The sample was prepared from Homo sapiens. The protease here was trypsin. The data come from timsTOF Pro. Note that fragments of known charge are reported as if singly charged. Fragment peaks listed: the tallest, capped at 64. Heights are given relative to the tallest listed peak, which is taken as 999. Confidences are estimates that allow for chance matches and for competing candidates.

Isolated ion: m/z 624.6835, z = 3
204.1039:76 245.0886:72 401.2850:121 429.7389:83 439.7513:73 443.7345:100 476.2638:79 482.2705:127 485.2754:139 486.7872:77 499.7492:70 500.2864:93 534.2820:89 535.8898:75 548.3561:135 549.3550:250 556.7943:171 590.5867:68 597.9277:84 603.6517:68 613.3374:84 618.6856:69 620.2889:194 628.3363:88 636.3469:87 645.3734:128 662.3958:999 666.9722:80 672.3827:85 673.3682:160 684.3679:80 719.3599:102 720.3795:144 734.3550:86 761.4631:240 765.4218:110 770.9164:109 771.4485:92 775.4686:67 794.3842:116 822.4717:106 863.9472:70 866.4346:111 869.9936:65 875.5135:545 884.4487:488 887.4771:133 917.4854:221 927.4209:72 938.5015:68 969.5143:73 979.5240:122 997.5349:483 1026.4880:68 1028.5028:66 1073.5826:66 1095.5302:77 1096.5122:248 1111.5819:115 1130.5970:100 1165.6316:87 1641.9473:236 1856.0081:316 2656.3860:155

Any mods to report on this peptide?
The answer is no.

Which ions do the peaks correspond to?
401.2850 is y3, 429.7389 is y7-NH3^2+, 482.2705 is b4-H2O, 500.2864 is b4, 548.3561 is y4, 618.6856 is p-H2O^3+, 636.3469 is b6-H2O, 645.3734 is y5-NH3, 662.3958 is y5, 761.4631 is y6, 866.4346 is b8-H2O, 875.5135 is y7, 884.4487 is b8, 979.5240 is b9-H2O, 997.5349 is b9, 1111.5819 is b10, 1641.9473 is y14

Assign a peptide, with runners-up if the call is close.
TELRPGETLNVNFLLR, probability 0.99

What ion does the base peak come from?
At m/z 662.3958: y5, corresponding to the last 5 residues (NFLLR), charge 1+.

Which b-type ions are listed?
b4, b8, b9 and b10.

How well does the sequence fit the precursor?
That is an error of +1.2 ppm, since the calculated m/z is 624.6828.